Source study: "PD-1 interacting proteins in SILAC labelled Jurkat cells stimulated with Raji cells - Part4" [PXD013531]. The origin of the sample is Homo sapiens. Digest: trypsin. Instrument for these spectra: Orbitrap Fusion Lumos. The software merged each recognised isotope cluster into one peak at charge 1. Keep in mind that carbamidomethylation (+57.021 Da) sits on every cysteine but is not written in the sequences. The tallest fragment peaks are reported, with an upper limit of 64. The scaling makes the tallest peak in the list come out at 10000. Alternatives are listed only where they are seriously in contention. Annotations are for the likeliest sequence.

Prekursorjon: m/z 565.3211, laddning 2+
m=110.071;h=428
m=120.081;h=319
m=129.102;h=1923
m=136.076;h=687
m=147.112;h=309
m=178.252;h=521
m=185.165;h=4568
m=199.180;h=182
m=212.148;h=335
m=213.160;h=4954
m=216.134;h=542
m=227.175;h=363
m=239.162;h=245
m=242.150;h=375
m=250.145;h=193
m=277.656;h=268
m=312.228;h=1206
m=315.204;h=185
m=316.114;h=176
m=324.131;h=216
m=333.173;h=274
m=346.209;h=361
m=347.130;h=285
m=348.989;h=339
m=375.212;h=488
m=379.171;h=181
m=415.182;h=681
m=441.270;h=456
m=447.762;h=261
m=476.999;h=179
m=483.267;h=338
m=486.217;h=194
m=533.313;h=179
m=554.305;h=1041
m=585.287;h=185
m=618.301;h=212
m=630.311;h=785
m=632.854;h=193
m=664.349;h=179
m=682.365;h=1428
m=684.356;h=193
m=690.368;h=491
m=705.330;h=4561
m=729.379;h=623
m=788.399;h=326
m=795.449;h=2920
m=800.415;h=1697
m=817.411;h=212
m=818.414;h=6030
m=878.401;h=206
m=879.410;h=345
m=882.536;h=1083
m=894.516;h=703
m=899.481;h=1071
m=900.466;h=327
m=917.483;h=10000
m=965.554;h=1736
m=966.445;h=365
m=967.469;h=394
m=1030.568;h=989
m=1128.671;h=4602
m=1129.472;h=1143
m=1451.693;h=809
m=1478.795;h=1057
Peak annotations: 136.076: Y immonium | 185.165: a2 | 212.148: y2 | 213.160: b2 | 312.228: b3 | 375.212: y3 | 618.301: y5 | 705.330: y6 | 818.414: y7 | 917.483: y8 | 1030.568: y9
First choice: VLVLSQDYGK(+8)
Match probability: 99%
Alternatives: none
Modifications: a heavy SILAC label on K10
Chemical formula: C45[13C]6H84N10[15N]2O16
Theoretical neutral mass: 1128.6270 Da
Backbone bonds with an ion: 7 of 9
Source protein: Spectrin beta chain, non-erythrocytic 1 (SPTBN1, Q01082)
Protein positions: 549-558
Species: Homo sapiens
Precursor neutral mass: 1128.628 Da
Residues the ladder does not order: Q6-D7, G9-K10